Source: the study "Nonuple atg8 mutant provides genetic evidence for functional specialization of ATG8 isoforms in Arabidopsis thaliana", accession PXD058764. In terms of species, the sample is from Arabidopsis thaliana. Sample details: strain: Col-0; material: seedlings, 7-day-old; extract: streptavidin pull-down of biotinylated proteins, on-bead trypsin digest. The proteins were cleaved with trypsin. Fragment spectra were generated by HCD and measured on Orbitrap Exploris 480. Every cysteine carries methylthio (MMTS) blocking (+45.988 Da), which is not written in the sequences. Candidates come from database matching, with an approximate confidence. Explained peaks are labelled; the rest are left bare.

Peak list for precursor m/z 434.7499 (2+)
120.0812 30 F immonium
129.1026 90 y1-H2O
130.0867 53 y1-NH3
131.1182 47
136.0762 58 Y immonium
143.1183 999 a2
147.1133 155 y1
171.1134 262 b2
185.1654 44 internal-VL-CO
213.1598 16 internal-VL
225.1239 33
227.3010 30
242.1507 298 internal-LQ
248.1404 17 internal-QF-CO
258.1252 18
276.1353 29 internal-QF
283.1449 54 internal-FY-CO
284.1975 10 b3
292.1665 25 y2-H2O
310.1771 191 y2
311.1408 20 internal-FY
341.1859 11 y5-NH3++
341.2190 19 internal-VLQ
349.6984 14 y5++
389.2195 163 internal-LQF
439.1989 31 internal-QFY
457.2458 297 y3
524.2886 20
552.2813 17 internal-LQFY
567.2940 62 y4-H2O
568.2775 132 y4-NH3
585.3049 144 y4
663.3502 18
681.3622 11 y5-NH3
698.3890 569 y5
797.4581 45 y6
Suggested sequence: AVLQFYK [99%]
Matched intensity: 96% | Neutral mass: 867.485 Da | Residues the ladder does not order: none